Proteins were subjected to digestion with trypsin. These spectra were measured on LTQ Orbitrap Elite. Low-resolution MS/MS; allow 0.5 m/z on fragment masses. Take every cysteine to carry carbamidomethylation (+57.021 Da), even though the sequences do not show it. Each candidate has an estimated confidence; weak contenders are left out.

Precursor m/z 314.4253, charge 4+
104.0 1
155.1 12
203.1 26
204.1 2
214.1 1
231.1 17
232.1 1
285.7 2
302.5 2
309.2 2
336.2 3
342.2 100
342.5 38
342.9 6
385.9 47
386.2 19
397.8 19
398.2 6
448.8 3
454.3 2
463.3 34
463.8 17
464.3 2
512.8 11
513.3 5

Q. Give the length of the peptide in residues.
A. Residue count: 11.

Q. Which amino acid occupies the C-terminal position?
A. It is lysine (K).

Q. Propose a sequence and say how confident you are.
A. VMVMSHLGRPK (secure)

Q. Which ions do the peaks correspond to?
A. 342.2 y9^3+, 385.9 y10^3+, 463.3 y8^2+, 203.1 a2, 397.8 y7^2+, 231.1 b2, 512.8 y9^2+

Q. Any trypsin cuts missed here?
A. No missed sites.

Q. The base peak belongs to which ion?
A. At m/z 342.2 the ion is y9^3+, which denotes the last 9 residues (VMSHLGRPK), charge 3+.